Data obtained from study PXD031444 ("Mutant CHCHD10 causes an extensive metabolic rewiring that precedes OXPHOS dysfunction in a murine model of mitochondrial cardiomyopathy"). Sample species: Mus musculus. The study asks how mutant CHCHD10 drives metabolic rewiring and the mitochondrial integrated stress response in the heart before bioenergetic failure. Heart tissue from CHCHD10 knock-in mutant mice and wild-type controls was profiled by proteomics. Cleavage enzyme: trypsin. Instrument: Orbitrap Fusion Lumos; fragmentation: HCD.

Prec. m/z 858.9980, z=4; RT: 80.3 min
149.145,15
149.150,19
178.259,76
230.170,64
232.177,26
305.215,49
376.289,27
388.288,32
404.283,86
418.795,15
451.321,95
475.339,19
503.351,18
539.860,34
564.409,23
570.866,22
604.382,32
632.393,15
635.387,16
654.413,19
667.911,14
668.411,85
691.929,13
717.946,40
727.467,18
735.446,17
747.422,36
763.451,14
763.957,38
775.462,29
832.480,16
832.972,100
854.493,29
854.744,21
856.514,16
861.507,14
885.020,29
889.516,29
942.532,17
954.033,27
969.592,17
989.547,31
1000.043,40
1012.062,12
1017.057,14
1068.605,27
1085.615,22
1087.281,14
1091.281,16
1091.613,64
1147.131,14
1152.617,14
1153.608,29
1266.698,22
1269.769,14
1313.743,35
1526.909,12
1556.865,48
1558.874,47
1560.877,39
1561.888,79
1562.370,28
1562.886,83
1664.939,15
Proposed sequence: [TMTpro]-VK[TMTpro]LEQ[Deamidated]QVDDLEGSLEQEK[TMTpro]K[TMTpro], fairly confident
PTMs: a TMTpro tag on the N-terminus, a TMTpro tag on K2, deamidation on Q5, a TMTpro tag on K18 and a TMTpro tag on K19; Formula: C126[13C]28H258N28[15N]8O49; Mass error: +3.6 ppm; Matched intensity: 48%; Precursor neutral mass: 3431.963 Da; Order taken from the database: Q16-K18
Matched peaks: 451.321 y1 | 570.866 y4^2 | 1269.769 y5 | 635.387 y5^2 | 691.929 y6^2 | 735.446 y7^2 | 1526.909 y8 | 763.957 y8^2 | 885.020 y10^2 | 942.532 y11^2 | 1000.043 y12^2 | 404.283 b1 | 418.795 b2^2 | 475.339 b3^2 | 539.860 b4^2 | 604.382 b5^2 | 668.411 b6^2 | 717.946 b7^2 | 775.462 b8^2 | 1664.939 b9 | 832.972 b9^2 | 889.516 b10^2 | 954.033 b11^2 | 1147.131 b15^2 | 1017.057 b13-H2O^2 | 376.289 a1 | 854.493 p-H2O^4 | 854.744 p-NH3^4 | 305.215 tag ion